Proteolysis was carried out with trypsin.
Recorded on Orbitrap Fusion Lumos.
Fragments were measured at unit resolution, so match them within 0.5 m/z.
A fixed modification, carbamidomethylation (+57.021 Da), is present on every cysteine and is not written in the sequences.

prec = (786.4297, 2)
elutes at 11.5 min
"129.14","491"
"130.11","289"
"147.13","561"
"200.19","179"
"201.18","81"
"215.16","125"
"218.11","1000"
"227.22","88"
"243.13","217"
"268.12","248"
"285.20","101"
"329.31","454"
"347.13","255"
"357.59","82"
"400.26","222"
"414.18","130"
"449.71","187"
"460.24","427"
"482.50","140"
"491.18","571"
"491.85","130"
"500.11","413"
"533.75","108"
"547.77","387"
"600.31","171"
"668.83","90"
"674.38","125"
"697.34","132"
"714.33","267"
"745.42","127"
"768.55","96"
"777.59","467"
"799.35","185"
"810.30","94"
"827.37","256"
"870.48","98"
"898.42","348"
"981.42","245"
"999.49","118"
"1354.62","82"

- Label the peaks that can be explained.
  [(147.13, "y1+ +K"), (218.11, "y2+ +A"), (347.13, "y3+ +E"), (460.24, "y4+ +L"), (674.38, "y6+ +TI"), (745.42, "y7+ +A"), (285.20, "b2+ +QR"), (600.31, "b4+ +WE"), (714.33, "b5+ +N"), (827.37, "b6+ +I"), (414.18, "b6++"), (898.42, "b7+ +A"), (449.71, "b7++"), (999.49, "b8+ +T"), (500.11, "b8++"), (1354.62, "b11+ +ILE"), (129.14, "y1-H2O+"), (200.19, "y2-H2O+"), (268.12, "b2-NH3+"), (697.34, "b5-NH3+"), (810.30, "b6-NH3+"), (981.42, "b8-H2O+"), (799.35, "a6+"), (777.59, "prec-H2O++")]

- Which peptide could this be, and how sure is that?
  QRWENIATILEAK (confidence 0.99)

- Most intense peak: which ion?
  The m/z 218.11 peak is y2+, meaning the last 2 residues (AK), charge 1+.

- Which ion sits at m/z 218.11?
  The signal at m/z 218.11 is annotated y2+: the last 2 residues (AK), charge 1+.

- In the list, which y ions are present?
  y1, y2, y3, y4, y6 and y7.

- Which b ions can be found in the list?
  b2, b4, b5, b6, b7, b8 and b11.